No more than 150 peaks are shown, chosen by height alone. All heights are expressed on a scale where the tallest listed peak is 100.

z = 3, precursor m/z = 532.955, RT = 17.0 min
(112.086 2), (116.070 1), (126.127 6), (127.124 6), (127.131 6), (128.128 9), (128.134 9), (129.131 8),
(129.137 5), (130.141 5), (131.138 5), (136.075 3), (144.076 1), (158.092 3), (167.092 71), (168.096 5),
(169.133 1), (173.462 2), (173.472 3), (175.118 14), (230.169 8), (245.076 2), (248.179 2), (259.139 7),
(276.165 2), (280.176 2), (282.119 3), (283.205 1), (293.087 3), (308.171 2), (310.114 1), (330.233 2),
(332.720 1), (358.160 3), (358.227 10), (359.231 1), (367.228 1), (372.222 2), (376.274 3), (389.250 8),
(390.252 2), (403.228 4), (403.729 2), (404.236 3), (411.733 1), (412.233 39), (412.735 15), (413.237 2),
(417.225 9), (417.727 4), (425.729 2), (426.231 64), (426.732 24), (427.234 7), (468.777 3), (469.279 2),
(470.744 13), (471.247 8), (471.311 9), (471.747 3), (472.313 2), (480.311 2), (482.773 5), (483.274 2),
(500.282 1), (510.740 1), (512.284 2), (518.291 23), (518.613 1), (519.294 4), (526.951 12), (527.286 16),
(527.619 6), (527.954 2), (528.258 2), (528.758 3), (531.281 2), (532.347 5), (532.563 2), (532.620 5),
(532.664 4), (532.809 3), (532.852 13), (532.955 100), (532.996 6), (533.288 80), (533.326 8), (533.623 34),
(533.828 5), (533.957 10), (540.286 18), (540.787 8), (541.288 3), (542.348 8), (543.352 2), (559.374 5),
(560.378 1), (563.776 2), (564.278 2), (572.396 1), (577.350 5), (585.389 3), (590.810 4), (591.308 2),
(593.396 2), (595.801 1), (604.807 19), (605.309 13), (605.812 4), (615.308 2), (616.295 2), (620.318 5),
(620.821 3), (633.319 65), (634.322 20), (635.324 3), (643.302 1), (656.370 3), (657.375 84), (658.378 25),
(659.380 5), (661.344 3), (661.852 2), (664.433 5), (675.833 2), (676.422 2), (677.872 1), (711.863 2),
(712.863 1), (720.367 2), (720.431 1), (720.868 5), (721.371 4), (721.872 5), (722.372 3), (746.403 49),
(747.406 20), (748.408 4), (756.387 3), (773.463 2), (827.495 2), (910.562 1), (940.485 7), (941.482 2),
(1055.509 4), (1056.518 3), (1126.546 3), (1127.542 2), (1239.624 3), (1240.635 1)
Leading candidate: [+229.1629]-QLADH[+57.0215]IDEITR (prob. 90%)
PTMs: a TMT 6/10/11-plex tag on the N-terminus and carbamidomethylation on H5 | Molecular formula: C65[13C]4H114N19[15N]O23 | Intensity explained: 76% | Bonds covered: 10 of 10 | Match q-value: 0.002 | Taxon: Chaetomium thermophilum | Neutral mass: 1595.843 Da
Peaks accounted for:
532.955,p+++
657.375,b4
533.288,p+++ M+1
633.319,y5
426.231,b5++
746.403,y6
533.623,p+++ M+2
658.378,b4 M+1
426.732,b5++ M+1
518.291,y4
747.406,y6 M+1
634.322,y5 M+1
604.807,b8++
540.286,b7++
527.286,p-H2O+++ M+1
175.118,y1
470.744,y7++
605.309,b8++ M+1
526.951,p-H2O+++
533.957,p+++ M+3
358.227,b1
128.134,tag reporter
417.225,b5-H2O++
128.128,tag reporter
471.311,b2
542.348,b3
540.787,b7++ M+1
471.247,int. IDEI
230.169,cleaved tag
129.131,tag reporter
389.250,y3
259.139,y2-NH3
427.234,b5++ M+2
940.485,y7
527.619,p-H2O+++ M+2
127.131,tag reporter
126.127,tag reporter
127.124,tag reporter
129.137,tag reporter
482.773,b6++
620.318,y10++
659.380,b4 M+2
131.138,tag reporter
130.141,tag reporter
748.408,y6 M+2
519.294,y4 M+1
605.812,b8++ M+2
1055.509,y8
417.727,b5-H2O++ M+1
358.160,int. IDE
282.119,int. DH[+57.0215]-CO
661.344,b9++
635.324,y5 M+2
158.092,y1-NH3
1239.624,y10
1126.546,y9
1056.518,y8 M+1
541.288,b7++ M+2
620.821,y10++ M+1
941.482,y7 M+1
245.076,int. DE
276.165,y2
483.274,b6++ M+1
543.352,b3 M+1
330.233,a1
372.222,y3-NH3
616.295,y5-NH3
1127.542,y9 M+1
112.086,imm(R-NH3)
472.313,b2 M+1
527.954,p-H2O+++ M+3
531.281,b7-H2O++
390.252,y3 M+1
280.176,int. H[+57.0215]I-CO
563.776,y9++
615.308,y5-H2O
564.278,y9++ M+1
308.171,int. H[+57.0215]I
528.258,y8++
310.114,int. DH[+57.0215]
500.282,y4-H2O
1240.635,y10 M+1
595.801,b8-H2O++
359.231,b1 M+1

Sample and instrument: Species of origin: Thermochaetoides thermophila. Sample details: strain: CGMCC 3.17990; material: mycelium; medium: CCM medium; time: 3 days growth; temperature: 30, 50 and 55 °C mixed in one TMT set; fraction: 8. The protease here was trypsin. The fragmentation method was HCD, and the measurements were made on Q Exactive Plus.